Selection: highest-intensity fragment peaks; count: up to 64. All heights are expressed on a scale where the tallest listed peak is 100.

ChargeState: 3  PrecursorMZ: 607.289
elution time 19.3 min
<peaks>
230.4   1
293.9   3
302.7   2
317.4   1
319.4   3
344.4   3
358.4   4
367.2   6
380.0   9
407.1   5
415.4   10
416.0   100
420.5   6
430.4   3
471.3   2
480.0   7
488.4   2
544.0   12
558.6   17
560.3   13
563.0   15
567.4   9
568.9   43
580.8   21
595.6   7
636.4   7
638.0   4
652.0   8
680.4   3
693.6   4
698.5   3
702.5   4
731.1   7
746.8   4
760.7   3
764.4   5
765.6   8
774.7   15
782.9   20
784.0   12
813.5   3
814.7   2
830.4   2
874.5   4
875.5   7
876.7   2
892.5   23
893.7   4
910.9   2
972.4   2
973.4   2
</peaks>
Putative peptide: (+229.16)-SLREDQQS(+79.97)FTGSR
Confidence in the match: fairly confident, 95%
Runners-up: none in contention
Mods: a TMT 6/10/11-plex tag on the N-terminus and phosphorylation on S8 | Calculated mass: 1818.8464 Da | Intensity explained: 56% | Cleavages seen: 6 of 12 | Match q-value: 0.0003 | Organism: Homo sapiens | Neutral mass: 1818.845 Da
Annotation: 416.0 is b5²⁺, 568.9 is y10-H3PO4²⁺, 892.5 is y8-H3PO4, 774.7 is b12-H3PO4²⁺, 544.0 is b7²⁺, 567.4 is y5, 652.0 is b9-H3PO4²⁺, 731.1 is b11-H3PO4²⁺, 636.4 is y6-H3PO4, 480.0 is b6²⁺, 764.4 is y7-H3PO4, 702.5 is b10-H3PO4²⁺, 893.7 is y8-H3PO4 iso1, 293.9 is b3²⁺, 430.4 is b2, 813.5 is b5-NH3, 830.4 is b5, 973.4 is y8-NH3

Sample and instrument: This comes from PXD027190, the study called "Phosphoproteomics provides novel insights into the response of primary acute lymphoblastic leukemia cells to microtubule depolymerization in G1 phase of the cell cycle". This one is from Homo sapiens. Sample details: strain: ALL-5 primary acute lymphoblastic leukemia cells; material: cells (G1 phase, elutriated); health: acute lymphoblastic leukemia; medium: Iscove's Modified Dulbecco's Medium with supplements; extract: phosphopeptide enriched (TiO2 and Fe-NTA). enzyme=trypsin. Instrument: Orbitrap Fusion Lumos. Expect fragment mass errors of up to 0.5 m/z.